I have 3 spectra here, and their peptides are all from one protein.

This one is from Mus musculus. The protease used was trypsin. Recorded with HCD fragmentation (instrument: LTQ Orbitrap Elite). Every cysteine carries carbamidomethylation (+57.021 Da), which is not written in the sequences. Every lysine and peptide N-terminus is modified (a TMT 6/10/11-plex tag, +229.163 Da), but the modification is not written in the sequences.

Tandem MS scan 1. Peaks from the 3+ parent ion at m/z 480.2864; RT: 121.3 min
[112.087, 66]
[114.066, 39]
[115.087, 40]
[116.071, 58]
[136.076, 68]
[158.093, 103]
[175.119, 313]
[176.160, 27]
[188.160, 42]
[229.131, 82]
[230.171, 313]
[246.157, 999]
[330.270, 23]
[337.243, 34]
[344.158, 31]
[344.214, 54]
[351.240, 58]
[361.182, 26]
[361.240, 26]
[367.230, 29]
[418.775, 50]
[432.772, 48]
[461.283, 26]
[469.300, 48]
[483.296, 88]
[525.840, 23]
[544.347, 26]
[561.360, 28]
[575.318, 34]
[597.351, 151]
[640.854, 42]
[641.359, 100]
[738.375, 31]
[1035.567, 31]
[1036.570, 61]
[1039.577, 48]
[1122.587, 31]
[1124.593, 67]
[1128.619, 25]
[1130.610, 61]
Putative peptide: NKYTLDAR (confidence 0.99)
Explained peaks: {"immonium R-NH3": 112.087, "immonium Y": 136.076, "y1-NH3": 158.093, "y1": 175.119, "y2-NH3": 229.131, "whole tag": 230.171, "y2": 246.157, "y3-NH3": 344.158, "b1": 344.214, "b2^2": 351.240, "y3": 361.182, "b3^2": 432.772, "b4^2": 483.296, "y5": 575.318, "b6^2": 597.351, "y6": 738.375}

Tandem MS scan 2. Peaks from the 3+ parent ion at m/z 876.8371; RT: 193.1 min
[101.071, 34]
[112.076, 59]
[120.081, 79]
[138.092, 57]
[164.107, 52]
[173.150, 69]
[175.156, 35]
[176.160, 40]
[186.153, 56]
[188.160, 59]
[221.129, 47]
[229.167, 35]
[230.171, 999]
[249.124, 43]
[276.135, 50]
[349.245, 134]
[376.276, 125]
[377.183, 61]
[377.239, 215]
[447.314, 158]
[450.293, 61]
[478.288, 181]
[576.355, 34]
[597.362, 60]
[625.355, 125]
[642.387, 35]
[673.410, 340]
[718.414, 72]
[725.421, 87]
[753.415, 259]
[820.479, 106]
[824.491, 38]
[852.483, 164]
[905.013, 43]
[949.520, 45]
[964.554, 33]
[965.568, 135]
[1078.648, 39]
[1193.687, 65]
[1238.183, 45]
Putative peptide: FTFQVLIDEKEFPEAK (confidence 0.99)
Explained peaks: {"immonium Q": 101.071, "immonium F": 120.081, "int(TF-CO)": 221.129, "whole tag": 230.171, "int(TF)": 249.124, "int(FQ)": 276.135, "a1": 349.245, "y1": 376.276, "int(TFQ)": 377.183, "b1": 377.239, "y2": 447.314, "a2": 450.293, "b2": 478.288, "y3": 576.355, "a3": 597.362, "b3": 625.355, "y4": 673.410, "y8^2": 718.414, "a4": 725.421, "b4": 753.415, "y5": 820.479, "a5": 824.491, "b5": 852.483, "b11^2": 905.013, "y6": 949.520, "b6": 965.568, "b7": 1078.648, "b8": 1193.687}

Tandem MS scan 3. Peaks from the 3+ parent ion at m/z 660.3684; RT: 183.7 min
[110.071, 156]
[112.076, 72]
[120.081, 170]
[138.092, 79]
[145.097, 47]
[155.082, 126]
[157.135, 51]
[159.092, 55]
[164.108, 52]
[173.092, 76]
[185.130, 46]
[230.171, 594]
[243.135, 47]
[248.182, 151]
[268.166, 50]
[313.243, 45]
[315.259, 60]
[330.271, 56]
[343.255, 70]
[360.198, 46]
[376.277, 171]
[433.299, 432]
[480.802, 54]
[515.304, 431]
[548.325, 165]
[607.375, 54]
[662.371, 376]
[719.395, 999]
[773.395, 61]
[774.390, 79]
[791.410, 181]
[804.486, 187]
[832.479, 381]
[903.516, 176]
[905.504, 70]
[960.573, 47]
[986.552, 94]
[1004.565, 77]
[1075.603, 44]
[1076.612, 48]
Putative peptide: IGDFGLATALENDGK (confidence 0.99)
Explained peaks: {"immonium F": 120.081, "int(AT-CO)": 145.097, "int(AT-H2O)": 155.082, "int(LA-CO)": 157.135, "int(AT)": 173.092, "int(LA)": 185.130, "whole tag": 230.171, "int(LE)": 243.135, "a1": 315.259, "b1": 343.255, "y1": 376.277, "y2": 433.299, "b3": 515.304, "y3": 548.325, "b4": 662.371, "b5": 719.395, "y5-H2O": 773.395, "y5-NH3": 774.390, "y5": 791.410, "a6": 804.486, "b6": 832.479, "b7": 903.516, "b8-H2O": 986.552, "b8": 1004.565, "b9": 1075.603, "b9+i": 1076.612}

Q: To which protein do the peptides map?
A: Interferon-induced, double-stranded RNA-activated protein kinase (Eif2ak2, Q03963).

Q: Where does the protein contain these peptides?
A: FTFQVLIDEKEFPEAK (40-55), NKYTLDAR (230-237), IGDFGLATALENDGK (392-406).

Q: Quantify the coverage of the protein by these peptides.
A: Of 515 residues, they cover 39 (8%).